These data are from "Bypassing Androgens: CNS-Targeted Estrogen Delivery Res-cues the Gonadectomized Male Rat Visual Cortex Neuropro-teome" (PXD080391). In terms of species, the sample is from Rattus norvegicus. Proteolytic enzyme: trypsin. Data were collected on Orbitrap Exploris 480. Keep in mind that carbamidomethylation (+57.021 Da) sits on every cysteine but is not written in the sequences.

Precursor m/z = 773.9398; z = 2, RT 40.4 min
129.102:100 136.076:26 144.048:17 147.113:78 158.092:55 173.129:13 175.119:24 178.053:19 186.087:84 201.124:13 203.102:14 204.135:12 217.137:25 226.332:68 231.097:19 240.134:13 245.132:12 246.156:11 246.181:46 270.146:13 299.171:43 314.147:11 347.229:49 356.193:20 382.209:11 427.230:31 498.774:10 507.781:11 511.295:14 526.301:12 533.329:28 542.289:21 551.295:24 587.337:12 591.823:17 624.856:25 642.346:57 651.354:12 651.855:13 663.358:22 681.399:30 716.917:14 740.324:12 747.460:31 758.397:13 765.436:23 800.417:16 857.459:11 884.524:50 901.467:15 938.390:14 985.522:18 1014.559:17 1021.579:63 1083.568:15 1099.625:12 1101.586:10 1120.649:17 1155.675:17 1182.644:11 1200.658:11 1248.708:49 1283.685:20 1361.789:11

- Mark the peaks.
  [(147.113, "y1"), (246.181, "y2"), (347.229, "y3"), (533.329, "y5"), (747.460, "y7"), (884.524, "y8"), (1021.579, "y9"), (511.295, "y9++"), (1120.649, "y10"), (1248.708, "y12"), (624.856, "y12++"), (1361.789, "y13"), (681.399, "y13++"), (716.917, "y14++"), (186.087, "b2"), (299.171, "b3"), (356.193, "b4"), (427.230, "b5"), (526.301, "b6"), (663.358, "b7"), (800.417, "b8"), (901.467, "b9"), (507.781, "b10++"), (1101.586, "b11"), (551.295, "b11++"), (1200.658, "b12"), (651.354, "b13++"), (129.102, "y1-H2O"), (587.337, "y11-H2O++"), (498.774, "b10-H2O++"), (1083.568, "b11-H2O"), (542.289, "b11-H2O++"), (1182.644, "b12-H2O"), (591.823, "b12-H2O++"), (1283.685, "b13-H2O"), (642.346, "b13-H2O++"), (158.092, "a2"), (173.129, "int. IS-CO"), (201.124, "int. IS"), (651.855, "b13++ isotope")]

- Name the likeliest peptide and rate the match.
  NALGAVHHTISVTVK
Chance of being right: 0.99

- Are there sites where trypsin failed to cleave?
  There are none.